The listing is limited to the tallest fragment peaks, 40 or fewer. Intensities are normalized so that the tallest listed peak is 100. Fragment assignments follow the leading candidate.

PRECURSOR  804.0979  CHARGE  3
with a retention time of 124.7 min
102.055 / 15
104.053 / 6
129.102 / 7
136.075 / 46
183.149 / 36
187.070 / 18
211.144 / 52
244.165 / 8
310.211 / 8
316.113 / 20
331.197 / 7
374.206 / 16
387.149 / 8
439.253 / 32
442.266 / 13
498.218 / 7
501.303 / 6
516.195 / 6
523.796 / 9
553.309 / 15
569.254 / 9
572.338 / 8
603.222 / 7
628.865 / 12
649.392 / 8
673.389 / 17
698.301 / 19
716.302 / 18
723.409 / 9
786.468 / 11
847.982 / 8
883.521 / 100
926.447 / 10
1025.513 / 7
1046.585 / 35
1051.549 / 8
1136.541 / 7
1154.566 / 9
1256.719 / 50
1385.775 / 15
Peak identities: y2 +PK = 244.165; y3 +S = 331.197; y5 +GL = 501.303; y6 +A = 572.338; y7 +T = 673.389; y8 +L = 786.468; y9 +P = 883.521; y9 2+ = 442.266; y10 +Y = 1046.585; y10 2+ = 523.796; y12 +PI = 1256.719; y12 2+ = 628.865; y13 +E = 1385.775; y16 2+ +PLV = 847.982; b2 +AD = 187.070; b3 +E = 316.113; b4 +A = 387.149; b5 +E = 516.195; b6 +S = 603.222; b7 +L = 716.302; b9 +PL = 926.447; b10 +V = 1025.513; b11 +E = 1154.566; y1-H2O = 129.102; b7-H2O = 698.301; b11-H2O = 1136.541; LP-CO internal = 183.149; LP internal = 211.144; PLV internal = 310.211; PIY internal = 374.206; PLVE internal = 439.253; PLVEPI internal = 649.392; immonium E = 102.055; immonium Y = 136.075
Likeliest peptide: ADEAESLPLVEPIYPLTAGLSPK
Posterior probability: 99%
Modifications: none | Chemical formula: C110H176N24O36 | Error: +1.6 ppm | Order not fixed by the main ion series: A1-D2, P8-L9, P12-I13, G19-L20, P22-K23

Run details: The digestion used trypsin. The peptide ions were fragmented by HCD; the mass spectrometer was Orbitrap Exploris 480.